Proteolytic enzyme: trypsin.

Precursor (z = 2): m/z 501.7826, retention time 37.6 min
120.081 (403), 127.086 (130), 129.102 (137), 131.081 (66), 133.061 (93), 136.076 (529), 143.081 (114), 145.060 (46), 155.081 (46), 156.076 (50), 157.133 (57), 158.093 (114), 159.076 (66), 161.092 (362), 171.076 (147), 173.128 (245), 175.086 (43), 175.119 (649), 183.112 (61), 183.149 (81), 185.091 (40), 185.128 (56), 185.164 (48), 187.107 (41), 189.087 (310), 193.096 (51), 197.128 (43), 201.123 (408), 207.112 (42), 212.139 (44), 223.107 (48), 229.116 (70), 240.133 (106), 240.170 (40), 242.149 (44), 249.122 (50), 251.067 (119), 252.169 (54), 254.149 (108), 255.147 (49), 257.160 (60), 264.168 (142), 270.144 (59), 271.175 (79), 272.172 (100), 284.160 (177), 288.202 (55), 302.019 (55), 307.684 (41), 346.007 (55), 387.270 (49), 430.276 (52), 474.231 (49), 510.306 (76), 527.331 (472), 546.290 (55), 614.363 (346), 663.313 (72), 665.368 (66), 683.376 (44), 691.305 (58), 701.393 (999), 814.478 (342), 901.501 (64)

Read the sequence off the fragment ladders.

Precursor record: m/z 501.7826 | charge 2+ | neutral mass 1001.551 Da.

y series from the C-terminal end, starting value H2O + H+ (19.018):
y1 175.119: +156.101 = R
y2 288.202: +113.083 = L/I
y4 430.276: +142.074 = tentatively A + A
y5 527.331: +97.055 = P
y6 614.363: +87.032 = S
y7 701.393: +87.030 = S
y8 814.478: +113.085 = L/I
y9 901.501: +87.023 = S
The gap from the last y ion to the whole peptide (MH+) is 101.06, which corresponds to T

From these steps alone: TSLSSP<142.074>LR. Leu and Ile weigh the same, so both are written L.

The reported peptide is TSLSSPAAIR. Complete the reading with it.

AA accounts for the 142.074 gap (calc. 142.074).
Whole peptide: calculated 1001.551 Da, measured 1001.551.

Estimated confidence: confident, 99%
Identified fragments: 143.081 int. AA, 157.133 int. AI-CO, 158.093 y1-NH3+, 161.092 a2+, 171.076 b2-H2O+, 173.128 int. SL-CO, 175.119 y1+, 183.112 int. SL-H2O, 185.091 int. SP, 185.128 int. AI, 189.087 b2+, 201.123 int. SL, 240.133 int. PAA, 264.168 y5++, 271.175 y2-NH3+, 284.160 b3-H2O+, 288.202 y2+, 307.684 y6++, 430.276 y4+, 510.306 y5-NH3+, 527.331 y5+, 614.363 y6+, 683.376 y7-H2O+, 701.393 y7+, 814.478 y8+, 901.501 y9+